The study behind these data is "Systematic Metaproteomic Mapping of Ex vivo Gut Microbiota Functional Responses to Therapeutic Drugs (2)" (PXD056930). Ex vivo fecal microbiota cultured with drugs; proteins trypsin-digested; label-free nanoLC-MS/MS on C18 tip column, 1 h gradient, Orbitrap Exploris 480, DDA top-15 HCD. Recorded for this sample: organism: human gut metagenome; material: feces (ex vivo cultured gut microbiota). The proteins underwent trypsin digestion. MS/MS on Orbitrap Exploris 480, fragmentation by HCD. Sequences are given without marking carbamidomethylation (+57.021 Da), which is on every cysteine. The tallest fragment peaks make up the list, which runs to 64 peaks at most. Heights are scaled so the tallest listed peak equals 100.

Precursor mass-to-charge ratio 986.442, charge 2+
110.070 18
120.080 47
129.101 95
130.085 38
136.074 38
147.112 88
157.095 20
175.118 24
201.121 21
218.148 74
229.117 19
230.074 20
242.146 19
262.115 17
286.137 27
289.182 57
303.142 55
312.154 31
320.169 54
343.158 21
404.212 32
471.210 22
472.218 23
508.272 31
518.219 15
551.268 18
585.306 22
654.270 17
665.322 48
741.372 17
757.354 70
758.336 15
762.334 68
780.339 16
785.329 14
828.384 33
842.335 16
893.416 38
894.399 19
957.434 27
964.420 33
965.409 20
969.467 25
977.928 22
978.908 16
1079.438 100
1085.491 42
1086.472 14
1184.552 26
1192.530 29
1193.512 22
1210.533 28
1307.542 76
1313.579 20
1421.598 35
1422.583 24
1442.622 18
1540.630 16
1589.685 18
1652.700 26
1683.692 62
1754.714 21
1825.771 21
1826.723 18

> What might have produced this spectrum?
{"YRPETDMADLDNFDAAK": "almost certain, 99%"}

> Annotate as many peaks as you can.
- b9, 1079.438
- y1-H2O, 129.101
- y1, 147.112
- b11, 1307.542
- y2, 218.148
- b6, 762.334
- b14, 1683.692
- y3, 289.182
- b2-NH3, 303.142
- b2, 320.169
- y6, 665.322
- F immonium, 120.080
- y1-NH3, 130.085
- Y immonium, 136.074
- y8, 893.416
- b12, 1421.598
- b8, 964.420
- y4, 404.212
- b10, 1192.530
- y11, 1210.533
- y15, 1652.700
- precursor-NH3++, 977.928
- y11-NH3, 1193.512
- y2-NH3, 201.121
- b15, 1754.714
- int LDN, 343.158
- b16, 1825.771
- int DN, 230.074
- int DL, 229.117
- y5, 551.268
- b11++, 654.270
- int NF, 262.115
- y7, 780.339
- b14++, 842.335

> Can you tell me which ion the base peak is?
The signal at m/z 1079.438 is annotated b9: the first 9 residues (YRPETDMAD), charge 1+.

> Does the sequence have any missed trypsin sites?
The peptide contains none.